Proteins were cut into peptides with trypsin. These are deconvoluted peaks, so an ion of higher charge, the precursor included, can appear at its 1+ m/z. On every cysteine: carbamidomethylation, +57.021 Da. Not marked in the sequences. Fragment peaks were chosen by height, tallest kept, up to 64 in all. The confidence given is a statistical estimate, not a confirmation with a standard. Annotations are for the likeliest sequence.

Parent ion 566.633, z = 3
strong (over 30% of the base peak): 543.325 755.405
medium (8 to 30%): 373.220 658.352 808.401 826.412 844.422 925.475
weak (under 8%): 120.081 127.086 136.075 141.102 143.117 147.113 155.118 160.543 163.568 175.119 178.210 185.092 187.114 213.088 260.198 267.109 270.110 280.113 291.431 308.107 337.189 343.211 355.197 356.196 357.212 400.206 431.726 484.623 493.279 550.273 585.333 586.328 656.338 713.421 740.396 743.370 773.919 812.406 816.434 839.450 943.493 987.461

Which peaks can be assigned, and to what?
175.119 y1 | 373.220 y3 | 187.114 y3++ | 543.325 y5 | 658.352 y6 | 755.405 y7 | 493.279 b4 | 656.338 b5 | 743.370 b6 | 844.422 b7 | 943.493 b8 | 356.196 y3-NH3 | 826.412 b7-H2O | 925.475 b8-H2O | 185.092 int PD-CO | 213.088 int PD | 267.109 int EH | 270.110 int PDG | 136.075 imm. Y

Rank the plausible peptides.
LIEHYSTVPDGLPTR
Match probability: 99%

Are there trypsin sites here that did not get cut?
The peptide contains none.

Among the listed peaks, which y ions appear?
y1, y3, y5, y6 and y7.

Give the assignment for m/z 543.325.
The annotation at m/z 543.325 is y5, which stands for the last 5 residues (GLPTR), charge 1+.